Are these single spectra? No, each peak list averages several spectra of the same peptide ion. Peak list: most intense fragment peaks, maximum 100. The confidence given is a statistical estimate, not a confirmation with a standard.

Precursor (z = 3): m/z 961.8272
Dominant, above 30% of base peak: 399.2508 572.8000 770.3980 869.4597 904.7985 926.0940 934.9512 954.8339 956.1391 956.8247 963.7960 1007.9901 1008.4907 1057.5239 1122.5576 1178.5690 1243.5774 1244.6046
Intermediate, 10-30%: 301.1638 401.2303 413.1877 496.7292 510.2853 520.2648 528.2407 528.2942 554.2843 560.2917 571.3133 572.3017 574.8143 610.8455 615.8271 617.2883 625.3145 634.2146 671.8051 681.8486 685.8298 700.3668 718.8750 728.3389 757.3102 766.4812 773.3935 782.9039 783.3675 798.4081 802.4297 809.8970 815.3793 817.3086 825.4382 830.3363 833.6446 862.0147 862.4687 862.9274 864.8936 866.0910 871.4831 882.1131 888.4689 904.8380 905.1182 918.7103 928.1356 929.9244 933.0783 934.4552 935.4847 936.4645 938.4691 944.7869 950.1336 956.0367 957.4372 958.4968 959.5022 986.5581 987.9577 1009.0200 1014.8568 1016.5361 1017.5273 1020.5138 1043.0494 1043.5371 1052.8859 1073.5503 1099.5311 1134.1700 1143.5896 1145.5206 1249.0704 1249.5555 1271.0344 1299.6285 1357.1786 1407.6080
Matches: {"TALIENQVFC(cam)LHGGLSPSLDTLDNIR": "90%"}
Mods: carbamidomethylation on C10; Backbone bonds with an ion: 9 of 25; Stretches of unproven order: A2-L3, N6-Q7, C10-S16, P17-S18, L19-R26
Identified fragments: [(959.5022, "y8"), (1143.5896, "y10"), (572.3017, "y10^2+"), (934.4552, "y17^2+"), (1007.9901, "y18^2+"), (1057.5239, "y19^2+"), (1178.5690, "y21^2+"), (1299.6285, "y23^2+"), (928.1356, "y25^3+"), (399.2508, "b4"), (528.2942, "b5"), (770.3980, "b7"), (869.4597, "b8"), (1016.5361, "b9"), (510.2853, "b5-H2O"), (625.3145, "b6-NH3"), (956.1391, "precursor-NH3^3+"), (1017.5273, "b9 M+1")]

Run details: Origin (species): Zea mays. Fragmentation mode: CID.